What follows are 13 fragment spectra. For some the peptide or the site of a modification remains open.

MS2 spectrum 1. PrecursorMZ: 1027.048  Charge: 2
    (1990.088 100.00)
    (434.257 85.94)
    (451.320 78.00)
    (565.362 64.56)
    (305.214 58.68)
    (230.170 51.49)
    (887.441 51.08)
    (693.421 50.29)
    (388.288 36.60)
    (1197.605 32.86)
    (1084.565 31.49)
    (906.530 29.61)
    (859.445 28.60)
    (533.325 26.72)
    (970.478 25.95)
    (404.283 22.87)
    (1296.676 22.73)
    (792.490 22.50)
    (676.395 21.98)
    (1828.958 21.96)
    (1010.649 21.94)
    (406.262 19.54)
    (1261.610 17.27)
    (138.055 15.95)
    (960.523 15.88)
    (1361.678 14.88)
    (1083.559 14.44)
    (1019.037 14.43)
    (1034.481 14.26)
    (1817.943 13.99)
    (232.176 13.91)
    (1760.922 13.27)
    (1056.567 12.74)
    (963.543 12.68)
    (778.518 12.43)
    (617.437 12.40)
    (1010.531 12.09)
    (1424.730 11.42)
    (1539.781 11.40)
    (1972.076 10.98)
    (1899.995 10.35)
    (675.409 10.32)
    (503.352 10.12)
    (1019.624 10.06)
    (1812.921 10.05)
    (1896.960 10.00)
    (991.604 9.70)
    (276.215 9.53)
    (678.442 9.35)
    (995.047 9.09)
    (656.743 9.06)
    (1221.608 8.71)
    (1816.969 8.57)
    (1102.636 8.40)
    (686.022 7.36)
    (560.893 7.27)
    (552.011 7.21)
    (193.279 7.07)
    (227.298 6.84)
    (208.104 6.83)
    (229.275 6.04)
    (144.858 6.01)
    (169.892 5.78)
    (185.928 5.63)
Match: [TMTpro]-EVD[Dehydrated]EQM[Oxidation]LNVQNK[TMTpro]
How sure: 0.55
Other possibilities: [TMTpro]-EVDE[Dehydrated]QM[Oxidation]LNVQNK[TMTpro] [0.35]
Localization is not certain.
Precursor neutral mass: 2052.081 Da
Marked peaks for the first candidate: 434.257 [b1+], 451.320 [y1+], 565.362 [y2+], 305.214 [cleaved tag], 887.441 [b5+], 693.421 [y3+], 1197.605 [b8-CH4SO+], 906.530 [y5+], 859.445 [a5+], 533.325 [b2+], 970.478 [b6-CH4SO+], 1296.676 [b9-CH4SO+], 792.490 [y4+], 676.395 [y3-NH3+], 406.262 [a1+], 1261.610 [b8+], 1083.559 [b7-CH4SO+], 1034.481 [b6+], 1424.730 [b10-CH4SO+], 675.409 [y3-H2O+], 1019.624 [y6+], 995.047 [p-CH4SO++]

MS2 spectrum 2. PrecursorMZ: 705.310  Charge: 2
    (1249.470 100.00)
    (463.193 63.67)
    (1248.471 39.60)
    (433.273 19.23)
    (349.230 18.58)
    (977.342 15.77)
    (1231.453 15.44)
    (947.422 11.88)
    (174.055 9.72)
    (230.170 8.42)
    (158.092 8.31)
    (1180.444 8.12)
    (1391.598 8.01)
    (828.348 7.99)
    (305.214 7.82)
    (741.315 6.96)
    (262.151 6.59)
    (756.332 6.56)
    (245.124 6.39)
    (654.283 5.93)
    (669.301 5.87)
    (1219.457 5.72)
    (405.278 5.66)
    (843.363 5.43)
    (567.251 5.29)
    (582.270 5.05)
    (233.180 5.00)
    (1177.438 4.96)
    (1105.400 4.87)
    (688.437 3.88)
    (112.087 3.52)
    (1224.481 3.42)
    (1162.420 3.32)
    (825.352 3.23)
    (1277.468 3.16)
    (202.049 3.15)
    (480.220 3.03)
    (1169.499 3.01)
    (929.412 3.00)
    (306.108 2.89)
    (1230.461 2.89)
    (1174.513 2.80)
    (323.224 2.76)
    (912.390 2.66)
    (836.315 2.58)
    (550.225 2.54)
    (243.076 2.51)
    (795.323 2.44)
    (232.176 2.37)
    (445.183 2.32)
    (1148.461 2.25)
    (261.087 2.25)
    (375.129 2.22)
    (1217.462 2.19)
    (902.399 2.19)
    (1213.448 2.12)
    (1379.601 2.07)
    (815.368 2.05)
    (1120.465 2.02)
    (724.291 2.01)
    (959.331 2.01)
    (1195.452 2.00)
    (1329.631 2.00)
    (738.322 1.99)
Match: [+304.2071]-QC[+45.9877]SSSSW[+31.9898]SR
How sure: 0.40
Precursor neutral mass: 1408.605 Da
Marked peaks: 463.193 [y3-NH3+], 433.273 [b1+], 977.342 [y8+], 158.092 [y1-NH3+], 828.348 [y7+], 305.214 [cleaved tag], 741.315 [y6+], 262.151 [y2+], 756.332 [b4+], 245.124 [y2-NH3+], 654.283 [y5+], 669.301 [b3+], 405.278 [a1+], 843.363 [b5+], 567.251 [y4+], 582.270 [b2+], 112.087 [imm R-NH3], 825.352 [b5-H2O+], 480.220 [y3+], 912.390 [b6-H2O+], 550.225 [y4-NH3+], 1148.461 [b7+], 815.368 [a5+], 1120.465 [a7+], 724.291 [y6-NH3+], 959.331 [y8-H2O+], 738.322 [b4-H2O+]

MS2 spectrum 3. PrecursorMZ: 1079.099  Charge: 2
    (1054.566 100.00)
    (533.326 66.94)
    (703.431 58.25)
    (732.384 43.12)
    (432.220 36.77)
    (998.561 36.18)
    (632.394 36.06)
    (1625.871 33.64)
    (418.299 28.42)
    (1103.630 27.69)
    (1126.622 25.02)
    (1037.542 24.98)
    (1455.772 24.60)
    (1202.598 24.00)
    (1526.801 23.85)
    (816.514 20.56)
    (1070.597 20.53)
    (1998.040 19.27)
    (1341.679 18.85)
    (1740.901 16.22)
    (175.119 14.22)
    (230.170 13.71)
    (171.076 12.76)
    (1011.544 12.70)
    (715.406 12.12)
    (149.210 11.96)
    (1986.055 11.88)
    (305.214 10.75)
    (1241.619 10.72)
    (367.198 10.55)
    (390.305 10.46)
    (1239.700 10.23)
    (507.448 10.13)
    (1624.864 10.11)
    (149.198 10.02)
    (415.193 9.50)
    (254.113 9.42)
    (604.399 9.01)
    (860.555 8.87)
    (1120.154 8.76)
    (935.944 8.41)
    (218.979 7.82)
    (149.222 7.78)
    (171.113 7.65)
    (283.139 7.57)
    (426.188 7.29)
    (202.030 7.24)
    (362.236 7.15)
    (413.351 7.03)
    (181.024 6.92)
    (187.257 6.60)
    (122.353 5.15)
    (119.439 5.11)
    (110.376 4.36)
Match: [TMTpro]-LDVAITGEPPPTATW[Oxidation]LR
How sure: 0.10
Other possibilities: [TMTpro]-LDVAITGEP[Oxidation]PPTATWLR [0.10]; [TMTpro]-LDVAITGEPP[Oxidation]PTATWLR [0.10]; [TMTpro]-LDVAITGEPPP[Oxidation]TATWLR [0.10]
Localization is not certain.
Precursor neutral mass: 2156.183 Da
Marked peaks for the first candidate: 1054.566 [y9+], 533.326 [b2+], 703.431 [b4+], 632.394 [b3+], 418.299 [b1+], 1103.630 [b8+], 1037.542 [y9-NH3+], 816.514 [b5+], 1341.679 [y12+], 175.119 [y1+], 305.214 [cleaved tag], 367.198 [int(PPTA)], 390.305 [a1+], 1624.864 [y15+], 604.399 [a3+], 171.113 [int(VA)]

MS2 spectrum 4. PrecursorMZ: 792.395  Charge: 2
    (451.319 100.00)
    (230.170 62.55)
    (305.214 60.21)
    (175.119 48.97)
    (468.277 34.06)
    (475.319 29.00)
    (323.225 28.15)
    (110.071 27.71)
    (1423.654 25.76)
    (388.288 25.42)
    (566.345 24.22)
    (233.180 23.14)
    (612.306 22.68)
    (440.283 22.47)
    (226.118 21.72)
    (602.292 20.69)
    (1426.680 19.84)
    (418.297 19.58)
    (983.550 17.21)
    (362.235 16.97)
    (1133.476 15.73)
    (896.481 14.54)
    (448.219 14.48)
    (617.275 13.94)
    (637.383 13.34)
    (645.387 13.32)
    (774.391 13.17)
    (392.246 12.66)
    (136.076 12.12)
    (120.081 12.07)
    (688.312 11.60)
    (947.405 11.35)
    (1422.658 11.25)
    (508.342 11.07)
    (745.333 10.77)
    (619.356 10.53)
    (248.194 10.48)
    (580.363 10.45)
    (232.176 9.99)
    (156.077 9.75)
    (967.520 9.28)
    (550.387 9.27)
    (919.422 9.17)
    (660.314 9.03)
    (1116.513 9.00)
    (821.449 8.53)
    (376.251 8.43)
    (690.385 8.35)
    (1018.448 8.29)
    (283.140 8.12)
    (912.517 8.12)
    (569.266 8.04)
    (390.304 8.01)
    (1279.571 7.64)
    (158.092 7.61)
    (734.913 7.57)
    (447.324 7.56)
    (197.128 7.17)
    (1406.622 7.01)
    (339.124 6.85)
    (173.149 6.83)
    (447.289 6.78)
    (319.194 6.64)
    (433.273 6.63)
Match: [+304.2071]-YC[+45.9877]AGW[+15.9949]ADK[+304.2071]
How sure: 0.40
Precursor neutral mass: 1582.775 Da
Marked peaks: 451.319 [y1+], 305.214 [cleaved tag], 468.277 [b1+], 566.345 [y2+], 440.283 [a1+], 1133.476 [b7+], 896.481 [y5+], 617.275 [b2+], 637.383 [y3+], 136.076 [imm Y], 688.312 [b3+], 947.405 [b5+], 745.333 [b4+], 967.520 [y6+], 660.314 [a3+], 1116.513 [y7+], 821.449 [y4-H2O+], 1018.448 [b6+]

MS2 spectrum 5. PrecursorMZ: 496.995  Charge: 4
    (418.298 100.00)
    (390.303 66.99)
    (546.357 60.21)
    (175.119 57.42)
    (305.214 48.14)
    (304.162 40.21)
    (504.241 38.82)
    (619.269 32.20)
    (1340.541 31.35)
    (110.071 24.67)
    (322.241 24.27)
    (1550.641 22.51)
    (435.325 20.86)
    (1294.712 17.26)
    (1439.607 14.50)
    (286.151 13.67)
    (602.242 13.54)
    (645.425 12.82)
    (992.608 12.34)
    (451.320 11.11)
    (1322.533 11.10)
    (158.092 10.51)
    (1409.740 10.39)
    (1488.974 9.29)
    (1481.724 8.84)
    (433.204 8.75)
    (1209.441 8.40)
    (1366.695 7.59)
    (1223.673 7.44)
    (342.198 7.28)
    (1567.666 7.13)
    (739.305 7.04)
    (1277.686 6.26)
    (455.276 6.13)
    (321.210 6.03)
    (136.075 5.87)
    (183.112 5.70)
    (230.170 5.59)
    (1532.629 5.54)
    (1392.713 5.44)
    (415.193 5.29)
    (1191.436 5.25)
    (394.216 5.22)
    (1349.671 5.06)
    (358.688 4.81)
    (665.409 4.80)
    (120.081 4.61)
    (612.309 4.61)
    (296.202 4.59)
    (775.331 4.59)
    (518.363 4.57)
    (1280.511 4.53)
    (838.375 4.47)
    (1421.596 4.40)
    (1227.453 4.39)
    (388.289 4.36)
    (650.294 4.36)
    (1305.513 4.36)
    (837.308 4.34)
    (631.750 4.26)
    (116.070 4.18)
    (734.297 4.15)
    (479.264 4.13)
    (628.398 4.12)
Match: [TMTpro]-IQVLQQQADDAEER, carrying a calcium ion in place of two protons (+37.947 Da) at an undetermined site
How sure: 0.90
Precursor neutral mass: 1983.951 Da
Marked peaks: 418.298 [b1+], 390.303 [a1+], 546.357 [b2+], 175.119 [y1+], 305.214 [cleaved tag], 304.162 [y2+], 504.241 [y4+], 619.269 [y5+], 1340.541 [y11+], 1550.641 [y13-NH3+], 1439.607 [y12+], 286.151 [y2-H2O+], 602.242 [y5-NH3+], 645.425 [b3+], 1322.533 [y11-H2O+], 158.092 [y1-NH3+], 1481.724 [b10+], 433.204 [y3+], 1209.441 [y10-H2O+], 1366.695 [b9+], 1567.666 [y13+], 415.193 [y3-H2O+], 1349.671 [b9-NH3+], 775.331 [y13-H2O++], 518.363 [a2+], 1421.596 [y12-H2O+], 1227.453 [y10+], 628.398 [b3-NH3+]

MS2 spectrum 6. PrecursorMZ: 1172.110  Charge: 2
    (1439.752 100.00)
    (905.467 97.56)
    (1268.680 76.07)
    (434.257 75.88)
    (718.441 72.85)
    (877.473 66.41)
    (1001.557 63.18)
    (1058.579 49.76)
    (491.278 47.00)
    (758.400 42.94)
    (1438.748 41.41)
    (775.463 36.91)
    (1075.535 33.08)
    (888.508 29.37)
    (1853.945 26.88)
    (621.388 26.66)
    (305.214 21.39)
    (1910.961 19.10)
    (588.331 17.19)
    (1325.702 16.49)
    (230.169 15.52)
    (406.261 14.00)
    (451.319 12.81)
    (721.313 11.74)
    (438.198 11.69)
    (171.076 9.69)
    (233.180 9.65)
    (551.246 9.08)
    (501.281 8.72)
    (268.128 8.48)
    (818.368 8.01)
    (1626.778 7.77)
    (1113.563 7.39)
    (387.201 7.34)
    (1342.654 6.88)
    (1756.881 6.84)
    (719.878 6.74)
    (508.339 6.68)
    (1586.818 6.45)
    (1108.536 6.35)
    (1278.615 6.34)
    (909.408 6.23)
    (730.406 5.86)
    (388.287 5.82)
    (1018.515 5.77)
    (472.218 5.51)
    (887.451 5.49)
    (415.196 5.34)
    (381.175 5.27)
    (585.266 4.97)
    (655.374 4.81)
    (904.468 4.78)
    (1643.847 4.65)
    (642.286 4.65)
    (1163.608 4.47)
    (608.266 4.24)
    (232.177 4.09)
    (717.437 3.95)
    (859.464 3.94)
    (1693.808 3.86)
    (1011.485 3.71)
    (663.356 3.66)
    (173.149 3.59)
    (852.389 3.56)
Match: [TMTpro]-EGPP[Oxidation]GFP[Oxidation]GPP[Oxidation]GP[Oxidation]P[Oxidation]GPP[Oxidation]GK[TMTpro]
How sure: 0.70
Precursor neutral mass: 2342.205 Da
Marked peaks: 905.467 [b6+], 1268.680 [y10+], 434.257 [b1+], 718.441 [y4+], 877.473 [a6+], 1001.557 [y7+], 1058.579 [y8+], 491.278 [b2+], 758.400 [b5+], 1438.748 [y12+], 775.463 [y5+], 1075.535 [b8+], 888.508 [y6+], 621.388 [y3+], 305.214 [cleaved tag], 588.331 [b3+], 1325.702 [y11+], 406.261 [a1+], 451.319 [y1+], 438.198 [int(P[Oxidation]GPP[Oxidation]G)], 171.076 [int(P[Oxidation]G)], 551.246 [int(P[Oxidation]GPP[Oxidation]GP[Oxidation])], 268.128 [int(GPP[Oxidation])], 1342.654 [b11+], 719.878 [y12++], 508.339 [y2+], 730.406 [a5+], 1018.515 [b7+], 887.451 [b6-H2O+], 415.196 [int(PP[Oxidation]GF)], 381.175 [int(P[Oxidation]GPP[Oxidation])], 585.266 [int(PP[Oxidation]GFP[Oxidation]G)], 663.356 [y11++]

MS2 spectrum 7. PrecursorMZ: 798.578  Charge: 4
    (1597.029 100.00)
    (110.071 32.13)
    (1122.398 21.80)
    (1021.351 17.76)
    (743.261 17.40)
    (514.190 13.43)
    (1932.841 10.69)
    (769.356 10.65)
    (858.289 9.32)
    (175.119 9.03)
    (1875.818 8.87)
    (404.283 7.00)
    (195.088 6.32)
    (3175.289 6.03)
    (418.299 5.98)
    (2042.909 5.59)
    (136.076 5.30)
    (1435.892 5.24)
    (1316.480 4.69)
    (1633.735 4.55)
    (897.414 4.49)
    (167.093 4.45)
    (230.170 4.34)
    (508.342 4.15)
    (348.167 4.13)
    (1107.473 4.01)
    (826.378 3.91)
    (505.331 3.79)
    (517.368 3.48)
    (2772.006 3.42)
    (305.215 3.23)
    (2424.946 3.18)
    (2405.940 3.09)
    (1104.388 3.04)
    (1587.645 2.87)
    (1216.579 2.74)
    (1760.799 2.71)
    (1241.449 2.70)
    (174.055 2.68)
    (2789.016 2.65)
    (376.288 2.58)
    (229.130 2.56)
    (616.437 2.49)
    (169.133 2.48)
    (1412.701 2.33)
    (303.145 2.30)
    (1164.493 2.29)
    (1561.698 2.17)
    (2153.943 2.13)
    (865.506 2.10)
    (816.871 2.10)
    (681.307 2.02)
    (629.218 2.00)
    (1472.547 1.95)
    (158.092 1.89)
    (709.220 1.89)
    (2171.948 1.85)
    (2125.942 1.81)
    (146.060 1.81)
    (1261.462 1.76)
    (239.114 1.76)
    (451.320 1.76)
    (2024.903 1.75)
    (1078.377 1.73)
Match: [+304.2071]-VTC[+45.9877]DGAYRPVC[+45.9877]AQDGHTYDNDC[+45.9877]W[+3.9949]R
How sure: 0.40
Precursor neutral mass: 3190.283 Da
Marked peaks: 110.071 [imm H], 1122.398 [y8+], 1021.351 [y7+], 743.261 [y5+], 514.190 [y3+], 1932.841 [b15+], 769.356 [b4+], 858.289 [y6+], 175.119 [y1+], 1875.818 [b14+], 404.283 [b1+], 195.088 [int(GH)], 136.076 [imm Y], 1316.480 [y10+], 897.414 [b6+], 167.093 [int(GH-CO)], 348.167 [y2-NH3+], 826.378 [b5+], 505.331 [b2+], 305.215 [cleaved tag], 1104.388 [y8-H2O+], 1216.579 [b8+], 1760.799 [b13+], 1241.449 [y9-H2O+], 376.288 [a1+], 1412.701 [b10+], 1561.698 [b11+], 816.871 [b12++], 629.218 [y4+], 158.092 [y1-NH3+], 239.114 [int(HT)]

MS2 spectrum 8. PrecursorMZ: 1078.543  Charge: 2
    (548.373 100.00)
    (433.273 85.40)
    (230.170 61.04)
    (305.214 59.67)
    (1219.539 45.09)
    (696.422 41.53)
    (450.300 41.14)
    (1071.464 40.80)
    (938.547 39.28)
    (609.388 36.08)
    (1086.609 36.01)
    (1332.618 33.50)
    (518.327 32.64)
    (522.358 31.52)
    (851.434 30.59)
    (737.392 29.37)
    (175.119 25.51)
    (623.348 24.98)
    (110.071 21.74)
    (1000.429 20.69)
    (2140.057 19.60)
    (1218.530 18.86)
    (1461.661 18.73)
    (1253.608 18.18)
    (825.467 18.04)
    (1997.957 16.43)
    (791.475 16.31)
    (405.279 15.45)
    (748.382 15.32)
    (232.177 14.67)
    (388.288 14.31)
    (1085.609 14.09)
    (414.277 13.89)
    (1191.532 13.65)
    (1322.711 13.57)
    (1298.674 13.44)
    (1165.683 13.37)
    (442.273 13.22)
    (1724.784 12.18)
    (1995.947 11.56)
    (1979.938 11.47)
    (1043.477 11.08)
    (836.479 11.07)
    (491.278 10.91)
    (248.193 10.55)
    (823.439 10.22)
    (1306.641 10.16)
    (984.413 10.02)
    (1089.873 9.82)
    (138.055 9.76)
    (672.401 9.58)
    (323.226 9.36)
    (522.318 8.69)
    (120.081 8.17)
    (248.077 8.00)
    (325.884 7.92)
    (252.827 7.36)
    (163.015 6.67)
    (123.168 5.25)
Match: [+304.2071]-QW[+3.9949]NNC[+45.9877]AFLESSAK[+304.2071]
How sure: 0.40
Precursor neutral mass: 2155.071 Da
Marked peaks: 433.273 [b1+], 305.214 [cleaved tag], 696.422 [y4+], 1071.464 [b6+], 938.547 [y6+], 609.388 [y3+], 522.358 [y2+], 851.434 [b4+], 737.392 [b3+], 623.348 [b2+], 1000.429 [b5+], 1218.530 [b7+], 825.467 [y5+], 405.279 [a1+], 1085.609 [y7+], 1043.477 [a6+], 823.439 [a4+], 120.081 [imm F]

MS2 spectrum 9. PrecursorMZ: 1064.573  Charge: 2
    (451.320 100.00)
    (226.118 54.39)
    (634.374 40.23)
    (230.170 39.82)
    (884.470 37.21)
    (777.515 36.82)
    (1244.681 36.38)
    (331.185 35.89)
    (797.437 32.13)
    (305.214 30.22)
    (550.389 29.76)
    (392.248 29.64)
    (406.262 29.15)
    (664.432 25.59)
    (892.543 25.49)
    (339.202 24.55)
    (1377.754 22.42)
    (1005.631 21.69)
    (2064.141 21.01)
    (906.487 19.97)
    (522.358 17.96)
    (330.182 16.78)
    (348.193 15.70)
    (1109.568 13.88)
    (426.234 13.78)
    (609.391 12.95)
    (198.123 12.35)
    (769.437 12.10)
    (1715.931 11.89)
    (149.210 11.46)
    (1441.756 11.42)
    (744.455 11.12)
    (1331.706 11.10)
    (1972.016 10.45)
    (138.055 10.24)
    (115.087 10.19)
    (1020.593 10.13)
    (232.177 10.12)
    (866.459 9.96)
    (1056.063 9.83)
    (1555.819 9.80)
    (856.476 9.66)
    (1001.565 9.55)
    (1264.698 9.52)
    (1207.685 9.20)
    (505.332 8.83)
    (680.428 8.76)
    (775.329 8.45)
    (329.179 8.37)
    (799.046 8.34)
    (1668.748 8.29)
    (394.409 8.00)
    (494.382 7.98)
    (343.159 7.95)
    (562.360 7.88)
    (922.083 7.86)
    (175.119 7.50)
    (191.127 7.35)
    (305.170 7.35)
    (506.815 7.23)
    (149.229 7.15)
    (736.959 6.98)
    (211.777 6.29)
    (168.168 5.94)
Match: [TMTpro]-SIEYSPQLED[Dehydrated]ASAK[TMTpro]
How sure: 0.55
Other possibilities: [TMTpro]-SIEYSPQLE[Dehydrated]DASAK[TMTpro] [0.35]
Localization is not certain.
Protein match: Basement membrane-specific heparan sulfate proteoglycan core protein (Hspg2, Q05793)
Precursor neutral mass: 2127.131 Da
Marked peaks for the first candidate: 451.320 [y1+], 634.374 [b3+], 884.470 [b5+], 1244.681 [y9+], 797.437 [b4+], 305.214 [cleaved tag], 392.248 [b1+], 339.202 [int(PQL)], 906.487 [y6+], 522.358 [y2+], 426.234 [int(SPQL)], 609.391 [y3+], 1331.706 [y10+], 866.459 [b5-H2O+], 1056.063 [p-NH3++], 856.476 [a5+], 1001.565 [y7-H2O+], 505.332 [b2+], 680.428 [y4+]

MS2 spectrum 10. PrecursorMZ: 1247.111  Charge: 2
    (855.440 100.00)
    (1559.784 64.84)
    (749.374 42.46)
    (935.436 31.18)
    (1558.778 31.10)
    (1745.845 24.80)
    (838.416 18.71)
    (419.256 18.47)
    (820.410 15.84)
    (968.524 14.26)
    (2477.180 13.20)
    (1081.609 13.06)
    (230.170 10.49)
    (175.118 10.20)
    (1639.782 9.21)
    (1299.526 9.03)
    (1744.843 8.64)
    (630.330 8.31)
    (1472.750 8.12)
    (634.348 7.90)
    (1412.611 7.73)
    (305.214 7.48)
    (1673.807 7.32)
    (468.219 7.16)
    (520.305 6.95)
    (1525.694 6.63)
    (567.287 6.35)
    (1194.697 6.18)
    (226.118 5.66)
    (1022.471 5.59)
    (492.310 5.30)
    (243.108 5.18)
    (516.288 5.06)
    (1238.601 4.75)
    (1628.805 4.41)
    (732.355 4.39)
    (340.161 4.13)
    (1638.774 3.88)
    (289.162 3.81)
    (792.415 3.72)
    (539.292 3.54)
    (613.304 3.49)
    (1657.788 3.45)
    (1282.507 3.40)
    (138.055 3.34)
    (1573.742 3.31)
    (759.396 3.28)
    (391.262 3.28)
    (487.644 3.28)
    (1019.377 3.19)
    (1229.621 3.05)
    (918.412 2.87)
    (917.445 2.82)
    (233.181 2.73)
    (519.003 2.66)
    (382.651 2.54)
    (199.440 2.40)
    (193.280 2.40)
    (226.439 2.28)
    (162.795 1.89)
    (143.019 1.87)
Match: [+304.2071]-NTNDAN[+0.9840]SC[+45.9877]QIIIPQNQVNR
How sure: 0.90
Precursor neutral mass: 2492.207 Da
Marked peaks: 855.440 [y7+], 749.374 [b4+], 935.436 [b6+], 1558.778 [y13+], 838.416 [y7-NH3+], 419.256 [b1+], 820.410 [b5+], 968.524 [y8+], 1081.609 [y9+], 175.118 [y1+], 1299.526 [b9+], 1744.843 [y15+], 630.330 [y5+], 634.348 [b3+], 1412.611 [b10+], 305.214 [cleaved tag], 1673.807 [y14+], 468.219 [int(PQNQ)], 520.305 [b2+], 1525.694 [b11+], 567.287 [int(PQNQV)], 1194.697 [y10+], 226.118 [int(PQ)], 1022.471 [b7+], 492.310 [a2+], 243.108 [int(QN)], 516.288 [y4+], 1238.601 [p-NH3++], 340.161 [int(PQN)], 1638.774 [b12+], 289.162 [y2+], 792.415 [a5+], 613.304 [y5-NH3+], 1282.507 [b9-NH3+], 391.262 [a1+], 918.412 [b6-NH3+]

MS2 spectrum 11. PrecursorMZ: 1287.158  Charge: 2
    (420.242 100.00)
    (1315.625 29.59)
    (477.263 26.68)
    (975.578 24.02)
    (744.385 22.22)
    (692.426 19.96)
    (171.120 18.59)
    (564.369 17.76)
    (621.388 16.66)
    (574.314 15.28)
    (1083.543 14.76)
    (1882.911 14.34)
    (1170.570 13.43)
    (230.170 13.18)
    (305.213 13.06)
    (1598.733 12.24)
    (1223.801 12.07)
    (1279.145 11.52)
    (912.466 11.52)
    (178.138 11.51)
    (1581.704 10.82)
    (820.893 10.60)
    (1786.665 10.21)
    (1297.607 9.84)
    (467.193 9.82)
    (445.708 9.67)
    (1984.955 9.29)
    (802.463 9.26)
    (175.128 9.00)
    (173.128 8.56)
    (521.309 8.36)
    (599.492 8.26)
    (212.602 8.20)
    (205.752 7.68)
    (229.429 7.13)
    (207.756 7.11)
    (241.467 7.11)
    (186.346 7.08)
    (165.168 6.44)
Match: [TMTpro]-DGPP[Oxidation]GPAGNSGSP[Oxidation]GNP[Oxidation]GIAGP[Oxidation]K[TMTpro]
How sure: 0.70
Precursor neutral mass: 2572.301 Da
Marked peaks: 420.242 [b1+], 477.263 [b2+], 975.578 [y7+], 744.385 [b5+], 692.426 [y4+], 564.369 [y2+], 621.388 [y3+], 574.314 [b3+], 1083.543 [b9+], 1170.570 [b10+], 305.213 [cleaved tag], 1598.733 [b15+], 912.466 [b7+], 1581.704 [b15-NH3+], 1297.607 [b12-NH3+]

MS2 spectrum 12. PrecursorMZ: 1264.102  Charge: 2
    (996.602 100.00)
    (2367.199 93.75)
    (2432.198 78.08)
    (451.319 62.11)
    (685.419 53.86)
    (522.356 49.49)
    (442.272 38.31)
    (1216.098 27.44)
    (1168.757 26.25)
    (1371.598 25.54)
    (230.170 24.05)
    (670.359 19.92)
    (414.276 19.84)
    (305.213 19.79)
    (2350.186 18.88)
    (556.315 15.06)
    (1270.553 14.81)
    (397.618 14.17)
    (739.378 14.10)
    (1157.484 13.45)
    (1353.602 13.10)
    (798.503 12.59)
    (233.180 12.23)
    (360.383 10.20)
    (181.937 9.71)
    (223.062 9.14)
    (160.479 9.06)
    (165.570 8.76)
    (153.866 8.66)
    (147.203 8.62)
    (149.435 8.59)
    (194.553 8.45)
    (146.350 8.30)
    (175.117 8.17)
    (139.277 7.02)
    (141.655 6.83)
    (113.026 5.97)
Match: [+304.2071]-HNNC[+45.9877]M[+15.9949]AEC[+45.9877]LTPTIYAK[+304.2071] via the M+2 peak
How sure: 0.90
Protein match: Creatine kinase S-type, mitochondrial (Ckmt2, Q6P8J7)
Precursor neutral mass: 2526.189 Da (M+2 peak)
Marked peaks: 996.602 [y6+], 451.319 [y1+], 685.419 [y3+], 522.356 [y2+], 442.272 [b1+], 670.359 [b3+], 414.276 [a1+], 305.213 [cleaved tag], 556.315 [b2+], 798.503 [y4+]

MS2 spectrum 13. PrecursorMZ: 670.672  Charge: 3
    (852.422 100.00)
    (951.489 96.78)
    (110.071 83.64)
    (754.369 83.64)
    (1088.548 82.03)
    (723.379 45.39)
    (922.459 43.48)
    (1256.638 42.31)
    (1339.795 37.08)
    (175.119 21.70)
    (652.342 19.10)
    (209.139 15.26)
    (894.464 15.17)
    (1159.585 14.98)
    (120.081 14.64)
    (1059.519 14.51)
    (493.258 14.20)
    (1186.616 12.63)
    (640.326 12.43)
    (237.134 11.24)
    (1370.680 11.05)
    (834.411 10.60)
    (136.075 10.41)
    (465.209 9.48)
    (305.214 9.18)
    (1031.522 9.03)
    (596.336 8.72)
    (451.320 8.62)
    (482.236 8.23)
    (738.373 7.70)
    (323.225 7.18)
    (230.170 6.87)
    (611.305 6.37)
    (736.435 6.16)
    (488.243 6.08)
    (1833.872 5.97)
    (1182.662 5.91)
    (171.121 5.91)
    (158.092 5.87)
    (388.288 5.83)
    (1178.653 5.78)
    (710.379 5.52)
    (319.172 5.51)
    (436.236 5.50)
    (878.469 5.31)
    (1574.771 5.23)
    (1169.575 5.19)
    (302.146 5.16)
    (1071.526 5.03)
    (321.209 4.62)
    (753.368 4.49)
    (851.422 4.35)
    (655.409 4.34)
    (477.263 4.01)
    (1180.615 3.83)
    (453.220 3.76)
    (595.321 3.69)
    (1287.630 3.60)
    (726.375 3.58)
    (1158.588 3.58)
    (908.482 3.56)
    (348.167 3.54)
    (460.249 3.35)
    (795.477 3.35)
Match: unknown
Precursor neutral mass: 2008.994 Da

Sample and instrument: The specimen is from Mus musculus. Peptides were produced with trypsin as the protease. Source instrument: Orbitrap Fusion Lumos.